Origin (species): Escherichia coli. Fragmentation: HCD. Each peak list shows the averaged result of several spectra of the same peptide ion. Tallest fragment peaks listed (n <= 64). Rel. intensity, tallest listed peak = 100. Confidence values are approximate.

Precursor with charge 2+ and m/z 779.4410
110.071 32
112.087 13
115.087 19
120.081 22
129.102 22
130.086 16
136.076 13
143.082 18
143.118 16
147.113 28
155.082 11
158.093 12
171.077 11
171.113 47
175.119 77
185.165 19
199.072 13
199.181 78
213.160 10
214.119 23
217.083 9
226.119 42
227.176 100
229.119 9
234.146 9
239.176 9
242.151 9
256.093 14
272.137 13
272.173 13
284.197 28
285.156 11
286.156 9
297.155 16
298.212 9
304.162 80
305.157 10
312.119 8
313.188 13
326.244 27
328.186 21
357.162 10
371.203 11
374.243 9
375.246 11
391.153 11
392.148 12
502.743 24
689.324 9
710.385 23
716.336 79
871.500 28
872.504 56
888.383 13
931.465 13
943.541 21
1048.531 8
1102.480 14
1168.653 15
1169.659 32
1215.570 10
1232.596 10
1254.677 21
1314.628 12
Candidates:
1. VALLLNSHPELHSK | confident
Formula: C70H116N20O20
Theoretical neutral mass: 1556.8675 Da
Taxon: Escherichia coli
Peak annotations: 147.11 y1; 234.15 y2; 371.20 y3; 710.39 y6; 171.11 b2; 284.20 b3; 129.10 y1-H2O; 130.09 y1-NH3; 143.12 a2; 110.07 imm H